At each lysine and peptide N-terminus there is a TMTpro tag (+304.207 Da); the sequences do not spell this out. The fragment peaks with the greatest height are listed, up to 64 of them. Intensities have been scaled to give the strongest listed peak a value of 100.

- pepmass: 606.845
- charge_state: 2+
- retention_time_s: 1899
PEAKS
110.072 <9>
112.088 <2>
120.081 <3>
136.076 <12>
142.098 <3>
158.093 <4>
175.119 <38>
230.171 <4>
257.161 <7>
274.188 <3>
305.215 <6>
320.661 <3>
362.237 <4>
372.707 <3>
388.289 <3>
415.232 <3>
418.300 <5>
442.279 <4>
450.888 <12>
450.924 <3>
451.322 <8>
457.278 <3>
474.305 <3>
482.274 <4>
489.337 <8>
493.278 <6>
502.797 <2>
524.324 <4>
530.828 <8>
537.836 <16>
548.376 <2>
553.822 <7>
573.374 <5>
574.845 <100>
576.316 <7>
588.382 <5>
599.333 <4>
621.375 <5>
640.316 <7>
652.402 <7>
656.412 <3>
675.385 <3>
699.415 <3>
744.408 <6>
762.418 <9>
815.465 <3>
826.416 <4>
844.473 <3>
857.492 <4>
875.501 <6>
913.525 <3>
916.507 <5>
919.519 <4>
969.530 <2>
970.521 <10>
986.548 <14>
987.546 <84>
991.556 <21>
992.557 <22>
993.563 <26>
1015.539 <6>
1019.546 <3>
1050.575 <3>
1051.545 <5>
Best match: GMM(+15.99)VSLVR, very likely
Molecular formula: C45[13C]7H94N12[15N]2O14S2; Monoisotopic mass: 1211.6691 Da; Intensity explained: 37%; Backbone bonds with an ion: 7 of 7; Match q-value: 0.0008
Interpreted peaks: 175.12 [y1 +R], 274.19 [y2 +V], 474.31 [y4 +SL], 573.37 [y5 +V], 362.24 [b1 +G], 493.28 [b2 +M], 640.32 [b3 +M(+15.99)], 826.42 [b5 +VS], 158.09 [y1-NH3], 257.16 [y2-NH3], 457.28 [y4-NH3], 656.41 [y6-CH4SO], 576.32 [b3-CH4SO], 675.39 [b4-CH4SO], 762.42 [b5-CH4SO], 875.50 [b6-CH4SO], 574.85 [parent-CH4SO^2+], 112.09 [imm R-NH3], 305.22 [intact tag]

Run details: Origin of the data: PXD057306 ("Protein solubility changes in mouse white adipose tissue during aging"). In terms of species, the sample is from Mus musculus. Proteins were digested with trypsin. Acquired on Q Exactive HF with HCD.